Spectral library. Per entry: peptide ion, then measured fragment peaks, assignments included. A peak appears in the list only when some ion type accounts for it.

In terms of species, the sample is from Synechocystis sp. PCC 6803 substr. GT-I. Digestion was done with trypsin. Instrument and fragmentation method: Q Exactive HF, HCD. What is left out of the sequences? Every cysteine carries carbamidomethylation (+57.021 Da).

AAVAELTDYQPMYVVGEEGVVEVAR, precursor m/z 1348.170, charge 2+
242.150: 6 b3
246.156: 4 y2
313.187: 4 b4
314.171: 3 internal AEL
345.225: 4 y3
414.235: 3 a5
442.230: 13 b5
474.267: 6 y4
527.320: 4 a6
555.314: 10 b6
573.336: 7 y5
638.352: 4 b7-H2O
656.361: 5 b7
729.426: 8 y7
753.379: 5 b8-H2O
771.389: 8 b8
858.468: 6 y8
916.440: 3 b9-H2O
934.452: 9 b9
987.509: 3 y9
1044.531: 26 y10
1062.509: 7 b10
1143.601: 17 y11
1242.669: 14 y12
1405.733: 8 y13
1536.775: 3 y14
1633.827: 100 y15
1744.862: 8 y16-NH3
1761.886: 19 y16
1924.950: 13 y17
2039.977: 11 y18
2141.024: 12 y19
Probability: 0.99